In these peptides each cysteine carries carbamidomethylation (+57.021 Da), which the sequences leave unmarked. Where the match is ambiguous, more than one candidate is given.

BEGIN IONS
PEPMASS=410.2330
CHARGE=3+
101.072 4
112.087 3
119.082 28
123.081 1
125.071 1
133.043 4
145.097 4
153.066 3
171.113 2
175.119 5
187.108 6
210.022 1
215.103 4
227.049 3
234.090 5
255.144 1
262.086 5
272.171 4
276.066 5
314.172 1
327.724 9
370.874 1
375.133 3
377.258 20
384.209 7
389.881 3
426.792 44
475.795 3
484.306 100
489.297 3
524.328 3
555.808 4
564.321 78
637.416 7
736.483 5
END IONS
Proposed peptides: {"TCDVVIRIPR": "99%"}
Modified residues: only the fixed ones; Calculated monoisotopic mass: 1227.6758 Da; Precursor error: +1.1 ppm; Intensity explained: 84%; Bonds covered: 7 of 9; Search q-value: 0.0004; Measured neutral mass: 1227.677 Da; Residues the ladder does not order: I6-I8
Peak annotations: 112.09: R-NH3 immonium, 133.04: C(cam) immonium, 175.12: y1, 187.11: internal-DV-CO, 215.10: internal-DV, 234.09: a2, 255.14: y2-NH3, 262.09: b2, 272.17: y2, 276.07: internal-CD, 314.17: internal-DVV, 327.72: y5²⁺, 375.13: internal-CDV, 377.26: y6²⁺, 426.79: y7²⁺, 475.80: y8-NH3²⁺, 484.31: y8²⁺, 524.33: y4-NH3, 555.81: y9-NH3²⁺, 564.32: y9²⁺, 637.42: y5-NH3, 736.48: y6-NH3

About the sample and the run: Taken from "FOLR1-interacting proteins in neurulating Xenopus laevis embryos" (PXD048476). The biological source of the sample is Xenopus laevis. Stage 16 embryo lysates; FOLR1 immunoprecipitation with cross-linked protein G beads; short SDS-PAGE run; in-gel trypsin digestion; nanoLC C18 separation on Q Exactive Plus; top 15 HCD data-dependent acquisition; X! Tandem search. enzyme=trypsin.